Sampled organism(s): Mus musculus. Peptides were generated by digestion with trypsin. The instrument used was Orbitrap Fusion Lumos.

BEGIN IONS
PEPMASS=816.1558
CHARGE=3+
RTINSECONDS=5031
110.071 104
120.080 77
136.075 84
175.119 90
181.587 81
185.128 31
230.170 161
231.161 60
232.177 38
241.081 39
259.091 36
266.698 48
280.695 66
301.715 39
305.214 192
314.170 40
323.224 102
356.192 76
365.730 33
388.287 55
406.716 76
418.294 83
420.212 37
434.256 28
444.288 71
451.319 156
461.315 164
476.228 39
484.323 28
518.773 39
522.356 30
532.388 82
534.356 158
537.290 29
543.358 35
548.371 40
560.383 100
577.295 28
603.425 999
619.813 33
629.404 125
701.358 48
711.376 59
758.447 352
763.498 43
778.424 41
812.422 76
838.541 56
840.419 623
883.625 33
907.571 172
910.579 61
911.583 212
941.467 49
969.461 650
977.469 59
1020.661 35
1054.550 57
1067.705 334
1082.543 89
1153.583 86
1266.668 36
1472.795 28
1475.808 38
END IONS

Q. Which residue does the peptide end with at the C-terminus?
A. Lysine [K].

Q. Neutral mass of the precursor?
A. Neutral mass: 2445.446 Da; formula: (m/z − 1.00728) × 3.

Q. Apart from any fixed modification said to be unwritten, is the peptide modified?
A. Yes. Modification entry: a TMTpro tag on the N-terminus, trioxidation on C3, a TMTpro tag on K12 and a TMTpro tag on K13.

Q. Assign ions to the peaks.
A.
  185.128 internal-IA
  231.161 b1²⁺
  241.081 internal-EE-H2O
  259.091 internal-EE
  280.695 b2²⁺
  305.214 whole tag
  314.170 internal-EIA
  356.192 b3²⁺
  451.319 y1
  461.315 b1
  476.228 b5-H2O²⁺
  532.388 a2
  534.356 y4²⁺
  543.358 b2-NH3
  560.383 b2
  577.295 b7²⁺
  711.376 b3
  812.422 a4
  840.419 b4
  883.625 y2
  941.467 a5
  969.461 b5
  1054.550 a6
  1067.705 y4
  1082.543 b6
  1153.583 b7
  1266.668 b8

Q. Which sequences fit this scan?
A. [TMTpro]-RVC[Trioxidation]EEIAIIPSK[TMTpro]K[TMTpro] (0.90)

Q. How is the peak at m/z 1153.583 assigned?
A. m/z 1153.583 = b7; the first 7 residues (RVCEEIA), charge 1+.